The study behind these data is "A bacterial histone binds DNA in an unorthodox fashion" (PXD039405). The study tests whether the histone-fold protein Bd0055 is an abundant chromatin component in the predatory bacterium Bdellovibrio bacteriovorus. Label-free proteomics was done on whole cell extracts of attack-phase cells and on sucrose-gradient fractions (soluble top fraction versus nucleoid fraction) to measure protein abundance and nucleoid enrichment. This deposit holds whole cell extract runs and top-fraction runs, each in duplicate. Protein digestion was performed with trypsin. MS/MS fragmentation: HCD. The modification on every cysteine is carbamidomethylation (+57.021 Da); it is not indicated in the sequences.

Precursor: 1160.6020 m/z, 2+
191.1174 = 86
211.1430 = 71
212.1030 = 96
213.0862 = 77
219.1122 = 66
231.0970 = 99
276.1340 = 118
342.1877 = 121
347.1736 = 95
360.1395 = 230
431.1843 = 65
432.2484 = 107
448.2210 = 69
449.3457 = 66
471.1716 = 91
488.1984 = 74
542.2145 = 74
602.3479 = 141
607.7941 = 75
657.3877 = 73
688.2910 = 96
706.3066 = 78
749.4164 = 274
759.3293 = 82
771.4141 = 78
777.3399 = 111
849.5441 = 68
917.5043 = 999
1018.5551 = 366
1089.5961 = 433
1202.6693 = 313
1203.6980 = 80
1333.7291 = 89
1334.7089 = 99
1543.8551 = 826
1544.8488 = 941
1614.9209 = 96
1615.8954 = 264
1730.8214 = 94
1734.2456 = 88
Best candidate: AFQTEEAPLMIATPAFGLGIDK
ID confidence: very strong
Runners-up: none in contention
Molecular formula: C106H166N24O32S
Calculated monoisotopic mass: 2319.1821 Da
Intensity explained: 81%
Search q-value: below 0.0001
Stretches of unproven order: A1-F2, P8-L9, P14-A15, G17-L18, G19-K22
Peaks accounted for:
- 432.2484: y4
- 602.3479: y6
- 749.4164: y7
- 917.5043: y9
- 1018.5551: y10
- 1089.5961: y11
- 1202.6693: y12
- 1333.7291: y13
- 1543.8551: y15
- 1614.9209: y16
- 219.1122: b2
- 347.1736: b3
- 448.2210: b4
- 706.3066: b6
- 777.3399: b7
- 431.1843: b4-NH3
- 688.2910: b6-H2O
- 759.3293: b7-H2O
- 191.1174: a2
- 211.1430: internal PL
- 213.0862: internal TE-H2O
- 231.0970: internal TE
- 276.1340: internal FQ
- 360.1395: internal TEE
- 488.1984: internal QTEE
- 1544.8488: y15 isotope